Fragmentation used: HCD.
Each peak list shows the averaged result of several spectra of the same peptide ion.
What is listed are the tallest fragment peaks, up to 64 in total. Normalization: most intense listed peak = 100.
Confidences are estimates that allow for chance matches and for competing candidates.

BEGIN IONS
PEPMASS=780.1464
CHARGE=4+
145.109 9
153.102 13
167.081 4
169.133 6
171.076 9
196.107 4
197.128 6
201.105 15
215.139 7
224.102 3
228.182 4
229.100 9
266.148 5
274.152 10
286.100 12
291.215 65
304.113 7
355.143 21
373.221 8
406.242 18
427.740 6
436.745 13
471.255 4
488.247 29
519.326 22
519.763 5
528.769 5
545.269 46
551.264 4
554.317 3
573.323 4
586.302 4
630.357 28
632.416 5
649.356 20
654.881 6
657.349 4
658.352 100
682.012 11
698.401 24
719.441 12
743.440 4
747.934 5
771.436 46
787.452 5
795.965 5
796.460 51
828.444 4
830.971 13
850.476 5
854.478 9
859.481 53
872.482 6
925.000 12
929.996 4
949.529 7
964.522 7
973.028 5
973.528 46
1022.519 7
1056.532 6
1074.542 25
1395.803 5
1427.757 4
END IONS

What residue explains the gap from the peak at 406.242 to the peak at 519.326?
The two peaks differ by 113.084; this matches leucine or isoleucine (L/I), residue mass 113.084.

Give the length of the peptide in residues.
25 residues.

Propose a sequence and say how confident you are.
* [+144.1021]-EVDGLLTSDPMGS[+79.9663]PVSSK[+144.1021]TESILDK[+144.1021] - 0.99

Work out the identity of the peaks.
whole tag = 145.109 | internal PV-CO = 169.133 | internal PV = 197.128 | internal PM-CO = 201.105 | internal LT = 215.139 | internal PM = 229.100 | b1 = 274.152 | internal TSD-H2O = 286.100 | y1 = 291.215 | internal TSD = 304.113 | b2 = 373.221 | y2 = 406.242 | b3 = 488.247 | y3 = 519.326 | b4 = 545.269 | a5 = 630.357 | y9^2 = 654.881 | b5 = 658.352 | y16^3 = 682.012 | y10^2 = 698.401 | y5 = 719.441 | a6 = 743.440 | y11^2 = 747.934 | b6 = 771.436 | y12-H2O^2 = 787.452 | y12^2 = 796.460 | y13-H3PO4^2 = 830.971 | b7-H2O = 854.478 | y14-H3PO4^2 = 859.481 | b7 = 872.482 | y15-H3PO4^2 = 925.000 | y7 = 949.529 | y16-H3PO4^2 = 973.528 | y16^2 = 1022.519 | b9-H2O = 1056.532 | b9 = 1074.542 | y10 = 1395.803

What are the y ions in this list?
y1, y2, y3, y5, y7, y9, y10, y11, y12 and y16.

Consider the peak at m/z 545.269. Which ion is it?
m/z 545.269 corresponds to b4, i.e. the first 4 residues (EVDG), charge 1+.